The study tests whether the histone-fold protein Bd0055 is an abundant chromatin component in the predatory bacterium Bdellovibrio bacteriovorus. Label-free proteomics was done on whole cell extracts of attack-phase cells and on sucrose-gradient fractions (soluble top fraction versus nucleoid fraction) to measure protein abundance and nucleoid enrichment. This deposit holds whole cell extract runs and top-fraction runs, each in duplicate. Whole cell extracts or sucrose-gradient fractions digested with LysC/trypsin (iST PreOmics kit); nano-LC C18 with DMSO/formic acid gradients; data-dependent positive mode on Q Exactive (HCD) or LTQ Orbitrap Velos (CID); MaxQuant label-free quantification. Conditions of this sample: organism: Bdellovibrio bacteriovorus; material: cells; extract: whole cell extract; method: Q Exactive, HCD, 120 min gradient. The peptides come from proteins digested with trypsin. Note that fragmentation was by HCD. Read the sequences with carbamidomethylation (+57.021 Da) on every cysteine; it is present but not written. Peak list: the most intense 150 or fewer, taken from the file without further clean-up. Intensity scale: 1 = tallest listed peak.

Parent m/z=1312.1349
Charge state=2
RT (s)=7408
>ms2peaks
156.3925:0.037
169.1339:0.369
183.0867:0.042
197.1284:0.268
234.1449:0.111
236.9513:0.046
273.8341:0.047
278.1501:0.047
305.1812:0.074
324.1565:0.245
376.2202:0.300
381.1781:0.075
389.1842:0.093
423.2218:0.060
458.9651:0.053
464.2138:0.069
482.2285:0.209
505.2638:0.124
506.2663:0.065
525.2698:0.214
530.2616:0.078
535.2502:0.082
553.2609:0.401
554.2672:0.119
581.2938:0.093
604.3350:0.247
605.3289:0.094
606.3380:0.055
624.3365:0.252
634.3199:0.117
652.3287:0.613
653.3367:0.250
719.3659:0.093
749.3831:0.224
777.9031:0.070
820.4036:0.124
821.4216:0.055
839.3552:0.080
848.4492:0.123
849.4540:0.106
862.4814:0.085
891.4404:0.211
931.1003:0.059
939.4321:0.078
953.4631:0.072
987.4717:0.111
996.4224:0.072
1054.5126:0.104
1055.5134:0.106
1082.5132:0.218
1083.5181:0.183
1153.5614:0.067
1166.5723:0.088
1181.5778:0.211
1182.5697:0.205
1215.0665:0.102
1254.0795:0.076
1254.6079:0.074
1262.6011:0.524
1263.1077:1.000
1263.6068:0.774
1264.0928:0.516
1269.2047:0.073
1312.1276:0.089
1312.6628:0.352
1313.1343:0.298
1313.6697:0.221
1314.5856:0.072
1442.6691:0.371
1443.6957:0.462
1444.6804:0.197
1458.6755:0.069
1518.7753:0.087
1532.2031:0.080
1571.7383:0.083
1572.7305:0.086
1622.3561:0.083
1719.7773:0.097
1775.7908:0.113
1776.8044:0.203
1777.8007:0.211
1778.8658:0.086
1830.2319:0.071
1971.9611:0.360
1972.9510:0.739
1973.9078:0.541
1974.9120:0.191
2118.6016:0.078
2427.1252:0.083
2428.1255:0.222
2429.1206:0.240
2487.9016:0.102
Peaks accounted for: y2 +SK (234.1449), y3 +A (305.1812), y4 +A (376.2202), y5 +E (505.2638), y6 +V (604.3350), y7 +D (719.3659), y8 +T (820.4036), y9 +A (891.4404), y10 +Y (1054.5126), y13 +PYQ (1442.6691), y14 +E (1571.7383), y16 +GF (1775.7908), y18 +PV (1971.9611), y23 (2427.1252), y24 2+ +P (1262.6011), b2 +VP (197.1284), b4 +PE (423.2218), b6 +GT (581.2938), b7 +A (652.3287), b8 +P (749.3831), b9 +V (848.4492), b12 +GFE (1181.5778), y24-NH3 2+ (1254.0795), b7-H2O (634.3199), a2 (169.1339), a7 (624.3365), precursor 2+ (1312.1276), internal PPE (324.1565), internal PPEG (381.1781), internal PYQ (389.1842), internal QYAT (464.2138), internal PVGFE (530.2616), internal PPEGTA (553.2609), y5 iso1 (506.2663), internal PPEGTA iso1 (554.2672), b7 iso1 (653.3367), b9 iso1 (849.4540), y10 iso1 (1055.5134), y24 2+ iso1 (1263.1077), y24 2+ iso2 (1263.6068), y14 iso1 (1572.7305), y16 iso1 (1776.8044), y16 iso2 (1777.8007), y18 iso1 (1972.9510), y23 iso1 (2428.1255), y23 iso2 (2429.1206)
Best candidate: VPPEGTAPVGFEPYQYATDVEAASK
Estimated confidence: very strong
PTMs: none
Calculated monoisotopic mass: 2622.2490 Da
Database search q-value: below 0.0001
Source protein: Cytochrome c domain-containing protein (B9G79_10820, A0A1Z3N971)
Residues: 62-86
Measured neutral mass: 2622.255 Da
Order not shown by the fragments: P3-E4, G5-T6, G10-F11, P13-Q15, S24-K25